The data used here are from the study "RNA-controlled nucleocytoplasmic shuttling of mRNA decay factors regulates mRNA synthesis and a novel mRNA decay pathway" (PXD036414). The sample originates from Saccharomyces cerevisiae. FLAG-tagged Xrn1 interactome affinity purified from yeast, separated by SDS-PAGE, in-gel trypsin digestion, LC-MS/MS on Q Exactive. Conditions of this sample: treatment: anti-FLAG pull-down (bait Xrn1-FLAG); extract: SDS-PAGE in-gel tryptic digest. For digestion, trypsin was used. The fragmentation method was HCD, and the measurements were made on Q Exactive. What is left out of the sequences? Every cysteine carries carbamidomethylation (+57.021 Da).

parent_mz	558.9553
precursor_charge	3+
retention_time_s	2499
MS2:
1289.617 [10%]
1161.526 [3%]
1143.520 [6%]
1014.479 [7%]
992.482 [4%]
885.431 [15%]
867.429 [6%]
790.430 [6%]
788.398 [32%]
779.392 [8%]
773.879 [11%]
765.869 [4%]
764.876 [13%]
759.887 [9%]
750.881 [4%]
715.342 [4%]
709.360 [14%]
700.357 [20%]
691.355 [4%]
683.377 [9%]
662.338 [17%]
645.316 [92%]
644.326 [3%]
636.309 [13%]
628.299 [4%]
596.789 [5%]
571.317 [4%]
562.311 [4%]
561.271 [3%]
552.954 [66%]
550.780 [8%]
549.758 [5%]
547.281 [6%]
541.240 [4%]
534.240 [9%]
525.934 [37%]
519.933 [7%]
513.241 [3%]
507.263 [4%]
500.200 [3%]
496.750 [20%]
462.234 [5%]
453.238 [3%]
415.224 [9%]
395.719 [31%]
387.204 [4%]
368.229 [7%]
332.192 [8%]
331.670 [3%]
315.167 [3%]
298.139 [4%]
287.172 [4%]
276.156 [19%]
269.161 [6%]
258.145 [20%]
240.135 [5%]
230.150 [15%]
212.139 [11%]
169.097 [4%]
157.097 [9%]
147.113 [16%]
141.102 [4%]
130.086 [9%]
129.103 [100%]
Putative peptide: VGTKPAESDKKEEEK
Confidence: 99%
Modifications: none; Formula: C70H119N19O28; Precursor mass error: -1.9 ppm; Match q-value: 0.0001; Protein: Eukaryotic peptide chain release factor GTP-binding subunit (SUP35, P05453); Species: Saccharomyces cerevisiae; Measured neutral mass: 1673.844 Da; Residues the ladder does not order: none
Annotation: 129.103: a2+, 130.086: y1-NH3+, 141.102: int(PA-CO), 147.113: y1+, 157.097: b2+, 169.097: int(PA), 230.150: a3+, 240.135: b3-H2O+, 258.145: b3+, 269.161: int(GTK-H2O), 276.156: y2+, 287.172: int(GTK), 298.139: int(PAE), 331.670: y5++, 368.229: b4-H2O+, 387.204: y6-NH3++, 395.719: y6++, 453.238: y7++, 496.750: y8++, 500.200: int(PAESD), 507.263: b10++, 525.934: y14+++, 534.240: y4+, 552.954: precursor-H2O+++, 561.271: y9++, 562.311: b11-H2O++, 571.317: b11++, 596.789: y10++, 636.309: y11-H2O++, 644.326: y5-H2O+, 645.316: y11++, 662.338: y5+, 683.377: b7+, 691.355: b13-H2O++, 700.357: b13++, 709.360: y12++, 750.881: y13-H2O++, 759.887: y13++, 764.876: b14++, 779.392: y14-H2O++, 788.398: y14++, 790.430: y6+, 867.429: b9-H2O+, 885.431: b9+, 992.482: y8+, 1289.617: y11+